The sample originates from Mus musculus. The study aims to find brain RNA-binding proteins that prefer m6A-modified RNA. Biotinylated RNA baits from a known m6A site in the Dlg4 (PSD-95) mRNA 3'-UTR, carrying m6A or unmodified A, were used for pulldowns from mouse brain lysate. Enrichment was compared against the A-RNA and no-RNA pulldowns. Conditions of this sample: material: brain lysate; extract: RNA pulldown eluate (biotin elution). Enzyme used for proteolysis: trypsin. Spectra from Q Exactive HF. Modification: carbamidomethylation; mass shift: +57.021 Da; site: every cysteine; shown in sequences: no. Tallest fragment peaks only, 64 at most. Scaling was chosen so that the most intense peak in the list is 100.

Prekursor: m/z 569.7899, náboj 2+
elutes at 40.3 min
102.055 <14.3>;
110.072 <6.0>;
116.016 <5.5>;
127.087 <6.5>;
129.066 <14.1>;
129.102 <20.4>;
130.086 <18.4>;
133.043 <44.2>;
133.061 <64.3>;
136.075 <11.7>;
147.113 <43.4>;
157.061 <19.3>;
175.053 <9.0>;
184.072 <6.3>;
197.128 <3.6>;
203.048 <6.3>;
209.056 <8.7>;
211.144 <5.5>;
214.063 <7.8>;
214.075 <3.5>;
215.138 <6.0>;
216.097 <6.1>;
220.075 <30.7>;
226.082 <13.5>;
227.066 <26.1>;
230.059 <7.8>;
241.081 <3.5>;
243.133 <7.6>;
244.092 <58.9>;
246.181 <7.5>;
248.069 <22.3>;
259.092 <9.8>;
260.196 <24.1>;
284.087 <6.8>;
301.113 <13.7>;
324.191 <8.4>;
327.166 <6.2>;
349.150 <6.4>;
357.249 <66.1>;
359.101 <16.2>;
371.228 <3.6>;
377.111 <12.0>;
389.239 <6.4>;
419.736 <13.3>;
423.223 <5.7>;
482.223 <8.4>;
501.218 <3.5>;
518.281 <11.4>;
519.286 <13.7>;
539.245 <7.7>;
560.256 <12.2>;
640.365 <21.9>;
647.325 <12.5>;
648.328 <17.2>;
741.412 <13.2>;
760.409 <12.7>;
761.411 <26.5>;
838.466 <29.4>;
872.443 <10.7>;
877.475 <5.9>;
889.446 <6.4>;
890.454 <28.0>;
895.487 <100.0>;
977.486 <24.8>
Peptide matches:
1. DQGPTAPDPLK, probability 0.99
Modified residues: none
Theoretical neutral mass: 1137.5666 Da
Precursor mass error: -1.2 ppm
Explained intensity: 47%
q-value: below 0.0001
Species: Mus musculus
Residues the ladder does not order: D1-Q2, A6-D8
Labelled peaks: 129.102 y(1)-H2O, 130.086 y(1)-NH3, 147.113 y(1), 211.144 int PL, 216.097 a(2), 226.082 b(2)-H2O, 227.066 b(2)-NH3, 244.092 b(2), 260.196 y(2), 284.087 b(3)-NH3, 301.113 b(3), 327.166 int GPTA, 357.249 y(3), 419.736 y(8)^2, 423.223 int PDPL, 482.223 int PTAPD, 640.365 y(6), 741.412 y(7), 838.466 y(8), 877.475 y(9)-H2O, 895.487 y(9)